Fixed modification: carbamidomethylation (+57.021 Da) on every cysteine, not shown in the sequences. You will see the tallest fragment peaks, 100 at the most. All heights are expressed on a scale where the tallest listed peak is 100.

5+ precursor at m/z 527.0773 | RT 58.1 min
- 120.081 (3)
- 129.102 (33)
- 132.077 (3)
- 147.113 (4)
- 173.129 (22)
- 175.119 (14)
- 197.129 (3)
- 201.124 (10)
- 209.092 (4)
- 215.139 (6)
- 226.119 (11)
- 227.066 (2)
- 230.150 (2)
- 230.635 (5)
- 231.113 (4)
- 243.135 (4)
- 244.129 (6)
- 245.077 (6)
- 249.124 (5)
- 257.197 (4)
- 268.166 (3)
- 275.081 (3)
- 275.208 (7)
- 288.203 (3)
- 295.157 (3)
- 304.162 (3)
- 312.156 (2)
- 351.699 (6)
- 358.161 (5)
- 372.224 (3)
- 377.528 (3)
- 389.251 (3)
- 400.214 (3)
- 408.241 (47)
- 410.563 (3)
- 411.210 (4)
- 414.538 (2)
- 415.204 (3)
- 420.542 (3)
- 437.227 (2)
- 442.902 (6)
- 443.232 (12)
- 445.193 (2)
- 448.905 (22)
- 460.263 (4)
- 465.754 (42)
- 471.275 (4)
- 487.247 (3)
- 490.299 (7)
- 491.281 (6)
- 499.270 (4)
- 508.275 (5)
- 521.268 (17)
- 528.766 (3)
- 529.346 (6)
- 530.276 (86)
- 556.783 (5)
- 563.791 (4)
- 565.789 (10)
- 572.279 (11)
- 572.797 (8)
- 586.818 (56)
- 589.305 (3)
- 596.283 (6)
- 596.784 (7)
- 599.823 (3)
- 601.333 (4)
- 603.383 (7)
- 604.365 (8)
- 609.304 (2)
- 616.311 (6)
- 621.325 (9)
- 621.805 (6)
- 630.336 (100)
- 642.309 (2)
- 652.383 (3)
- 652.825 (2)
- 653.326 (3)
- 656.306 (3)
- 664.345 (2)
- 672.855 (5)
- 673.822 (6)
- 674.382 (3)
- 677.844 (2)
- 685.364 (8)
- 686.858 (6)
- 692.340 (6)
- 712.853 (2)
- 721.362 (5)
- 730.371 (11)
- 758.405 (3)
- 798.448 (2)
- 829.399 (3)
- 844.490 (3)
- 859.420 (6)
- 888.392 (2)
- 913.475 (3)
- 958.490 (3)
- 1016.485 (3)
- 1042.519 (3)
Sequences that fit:
* DKKKEEKEDEISLEDLIERER (99%)
Formula: C110H187N31O43; Calculated monoisotopic mass: 2630.3399 Da; Error: +3.9 ppm; Explained intensity: 68%; Organism: Homo sapiens; Stretches of unproven order: D1-K2, K4-E6, K7-E8
What each peak is:
173.129,int IS-CO
175.119,y1+
201.124,int IS
215.139,int EI-CO
226.119,b2-H2O+
227.066,int ED-H2O
230.635,y3++
243.135,int EI
244.129,b2+
245.077,int ED
257.197,int KK
295.157,y4++
304.162,y2+
351.699,y5++
358.161,int DEI
372.224,b3+
377.528,b9+++
408.241,y6++
420.542,b10+++
443.232,y3-NH3+
445.193,int DEIS
460.263,y3+
465.754,y7++
487.247,b12+++
499.270,b8-H2O++
508.275,b8++
521.268,y8-H2O++
530.276,y8++
556.783,b9-H2O++
565.789,b9++
572.279,y4-NH3+
586.818,y9++
589.305,y4+
621.325,y10-H2O++
630.336,y10++
677.844,b11-H2O++
685.364,y5-NH3+
686.858,b11++
721.362,b12-H2O++
730.371,b12++
758.405,b6+
798.448,y6-NH3+
913.475,y7-NH3+
1042.519,y8-NH3+

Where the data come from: Organism(s): Homo sapiens. Recorded for this sample: clinical group: histologically normal; time: fetal; material: liver; extract: basic reversed-phase peptide fractionation; method: basic reversed-phase fractionation, LTQ Orbitrap Elite; fraction: 34. Enzyme used for proteolysis: trypsin. The experiment used HCD for fragmentation.